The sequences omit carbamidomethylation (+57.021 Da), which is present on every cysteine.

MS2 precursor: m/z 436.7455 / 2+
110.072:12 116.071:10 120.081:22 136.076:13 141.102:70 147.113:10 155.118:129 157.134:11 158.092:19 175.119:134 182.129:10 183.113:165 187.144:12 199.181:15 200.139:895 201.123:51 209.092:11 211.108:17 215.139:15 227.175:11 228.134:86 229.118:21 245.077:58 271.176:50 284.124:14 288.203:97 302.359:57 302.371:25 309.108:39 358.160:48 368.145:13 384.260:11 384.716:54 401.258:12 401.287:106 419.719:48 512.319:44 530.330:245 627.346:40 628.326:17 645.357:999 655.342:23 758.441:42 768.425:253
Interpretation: NIDEIIR (prob. 0.50) / NIDEILR (prob. 0.50)
The I/L forms fit the peaks equally well.
Observed mass: 871.476 Da
Peaks accounted for under the best match: 175.119 -> y1 | 288.203 -> y2 | 401.287 -> y3 | 530.330 -> y4 | 645.357 -> y5 | 758.441 -> y6 | 228.134 -> b2 | 158.092 -> y1-NH3 | 271.176 -> y2-NH3 | 384.260 -> y3-NH3 | 512.319 -> y4-H2O | 627.346 -> y5-H2O | 628.326 -> y5-NH3 | 211.108 -> b2-NH3 | 200.139 -> a2 | 199.181 -> int II-CO | 201.123 -> int ID-CO | 227.175 -> int II | 229.118 -> int ID | 245.077 -> int DE | 358.160 -> int IDE

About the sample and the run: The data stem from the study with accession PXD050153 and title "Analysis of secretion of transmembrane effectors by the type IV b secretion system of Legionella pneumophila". Species: Legionella pneumophila. Protease used: trypsin. Recorded with HCD fragmentation (instrument: Q Exactive).